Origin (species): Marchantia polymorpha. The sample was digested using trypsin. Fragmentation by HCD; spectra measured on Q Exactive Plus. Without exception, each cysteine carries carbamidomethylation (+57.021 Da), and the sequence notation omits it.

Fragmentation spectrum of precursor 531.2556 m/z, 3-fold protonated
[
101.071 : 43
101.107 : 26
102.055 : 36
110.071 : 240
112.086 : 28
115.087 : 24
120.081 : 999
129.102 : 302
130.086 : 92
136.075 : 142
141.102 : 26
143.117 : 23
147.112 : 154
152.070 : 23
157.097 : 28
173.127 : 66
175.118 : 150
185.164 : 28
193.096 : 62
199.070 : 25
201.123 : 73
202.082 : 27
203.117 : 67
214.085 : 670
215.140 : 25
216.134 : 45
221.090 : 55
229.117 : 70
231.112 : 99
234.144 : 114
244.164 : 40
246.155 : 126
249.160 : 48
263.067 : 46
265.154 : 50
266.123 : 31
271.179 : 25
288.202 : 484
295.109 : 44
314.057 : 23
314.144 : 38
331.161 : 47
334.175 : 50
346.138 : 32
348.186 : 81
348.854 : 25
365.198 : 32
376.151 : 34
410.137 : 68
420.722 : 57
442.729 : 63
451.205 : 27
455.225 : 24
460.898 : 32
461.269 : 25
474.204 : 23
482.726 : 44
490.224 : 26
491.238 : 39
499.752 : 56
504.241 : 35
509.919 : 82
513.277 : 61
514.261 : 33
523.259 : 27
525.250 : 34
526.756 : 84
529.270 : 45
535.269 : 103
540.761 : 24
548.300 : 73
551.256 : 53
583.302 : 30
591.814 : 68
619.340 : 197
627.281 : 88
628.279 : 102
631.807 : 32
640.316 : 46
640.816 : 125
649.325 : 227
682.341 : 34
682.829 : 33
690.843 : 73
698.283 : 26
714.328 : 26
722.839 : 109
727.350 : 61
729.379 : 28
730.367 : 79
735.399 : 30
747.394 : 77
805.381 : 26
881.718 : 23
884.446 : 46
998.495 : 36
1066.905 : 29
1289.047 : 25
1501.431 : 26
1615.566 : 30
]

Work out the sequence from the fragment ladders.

A neutral mass of 1590.745 Da follows from the precursor at m/z 531.2556 with charge 3+.

For the y series, read from the C-terminus and start from water plus a proton (19.018):
y1 147.112: +128.094 = K
y2 234.144: +87.032 = S
y3 348.186: +114.042 = N
y4 461.269: +113.083 = L/I
y5 548.300: +87.031 = S
y6 619.340: +71.040 = A
y7 747.394: +128.054 = Q
y8 884.446: +137.052 = H
y9 998.495: +114.049 = N
Difference between MH+ and the last y ion: 593.26 = a stretch that the mass alone does not identify

b series, reading in from the N-terminus, initial value a proton (1.007):
b2 295.109: +294.102 = perhaps F + M(+15.99), or M + Y (order unknown)
b3 410.137: +115.028 = D

The complement of y 998.495 lies 184.13 from b 410.137: perhaps A + L/I (order unknown)

Partial sequence: <gap 294.102>D<gap 184.13>NHQASLNSK. Mass does not tell L from I, so L stands for either.

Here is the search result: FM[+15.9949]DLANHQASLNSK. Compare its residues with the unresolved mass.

The gap of 294.102 is FM[+15.9949], calculated 294.104.
The gap of 184.13 is LA, calculated 184.121.
Total: 1590.746 Da calculated, 1590.745 Da from the precursor.

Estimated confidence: 99%
Ion assignments: {"147.112": "y1", "234.144": "y2", "348.186": "y3", "461.269": "y4", "548.300": "y5", "619.340": "y6", "747.394": "y7", "884.446": "y8", "442.729": "y8 2+", "998.495": "y9", "499.752": "y9 2+", "535.269": "y10 2+", "591.814": "y11 2+", "649.325": "y12 2+", "722.839": "y13 2+", "295.109": "b2", "410.137": "b3", "129.102": "y1-H2O", "130.086": "y1-NH3", "216.134": "y2-H2O", "331.161": "y3-NH3", "729.379": "y7-H2O", "730.367": "y7-NH3", "365.198": "y7-H2O 2+", "491.238": "y9-NH3 2+", "526.756": "y10-NH3 2+", "583.302": "y11-NH3 2+", "640.316": "y12-H2O 2+", "640.816": "y12-NH3 2+", "690.843": "y13-CH4SO 2+", "231.112": "b2-CH4SO", "346.138": "b3-CH4SO", "509.919": "parent-CH4SO 3+", "525.250": "parent-H2O 3+", "173.127": "internal SL-CO", "201.123": "internal SL", "202.082": "internal NS", "229.117": "internal DL", "263.067": "internal M[+15.9949]D", "266.123": "internal HQ", "376.151": "internal M[+15.9949]DL", "451.205": "internal ANHQ", "101.071": "imm Q", "101.107": "imm K", "110.071": "imm H", "120.081": "imm F"}